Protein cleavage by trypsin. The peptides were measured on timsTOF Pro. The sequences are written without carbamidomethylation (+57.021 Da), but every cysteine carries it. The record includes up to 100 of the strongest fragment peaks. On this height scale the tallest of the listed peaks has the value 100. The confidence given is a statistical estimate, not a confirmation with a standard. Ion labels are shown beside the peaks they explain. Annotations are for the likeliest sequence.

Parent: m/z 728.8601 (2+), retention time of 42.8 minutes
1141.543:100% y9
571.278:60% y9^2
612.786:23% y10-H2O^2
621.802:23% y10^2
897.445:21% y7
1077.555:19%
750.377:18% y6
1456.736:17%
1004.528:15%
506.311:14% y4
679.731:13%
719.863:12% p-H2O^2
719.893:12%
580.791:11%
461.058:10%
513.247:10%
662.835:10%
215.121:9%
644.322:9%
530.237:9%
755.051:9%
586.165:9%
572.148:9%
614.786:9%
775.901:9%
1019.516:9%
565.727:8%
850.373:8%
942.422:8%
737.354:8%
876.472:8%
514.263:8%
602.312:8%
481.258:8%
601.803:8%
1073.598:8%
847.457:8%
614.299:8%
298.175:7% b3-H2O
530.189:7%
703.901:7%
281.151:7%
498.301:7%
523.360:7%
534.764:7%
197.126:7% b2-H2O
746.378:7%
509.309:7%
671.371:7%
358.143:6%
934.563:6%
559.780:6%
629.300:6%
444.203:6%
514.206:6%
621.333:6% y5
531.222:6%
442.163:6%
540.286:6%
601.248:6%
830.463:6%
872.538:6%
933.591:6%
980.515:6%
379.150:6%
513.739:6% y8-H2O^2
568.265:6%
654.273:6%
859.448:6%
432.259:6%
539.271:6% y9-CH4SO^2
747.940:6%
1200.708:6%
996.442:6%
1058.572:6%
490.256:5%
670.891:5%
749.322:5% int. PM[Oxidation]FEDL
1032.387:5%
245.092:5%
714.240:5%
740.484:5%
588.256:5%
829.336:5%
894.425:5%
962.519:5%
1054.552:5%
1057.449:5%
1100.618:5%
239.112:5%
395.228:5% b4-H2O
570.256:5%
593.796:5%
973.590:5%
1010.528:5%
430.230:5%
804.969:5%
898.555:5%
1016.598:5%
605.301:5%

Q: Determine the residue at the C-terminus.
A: Residue: arginine (R).

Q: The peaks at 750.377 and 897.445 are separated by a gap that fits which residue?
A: The separation is 147.068, consistent with phenylalanine (F) at residue mass 147.068.

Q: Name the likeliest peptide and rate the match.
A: LTTPM[Oxidation]FEDLFAR, probability 0.99

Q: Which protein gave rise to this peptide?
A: Type-5 uracil-DNA glycosylase (CCNA_01618, A0A0H3C7W0), residues 205 to 216.

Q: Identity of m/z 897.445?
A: For m/z 897.445, the assignment is y7: the last 7 residues (FEDLFAR), charge 1+.

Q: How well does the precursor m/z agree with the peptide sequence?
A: The calculated m/z comes out at 728.8607, for an error of -0.8 ppm.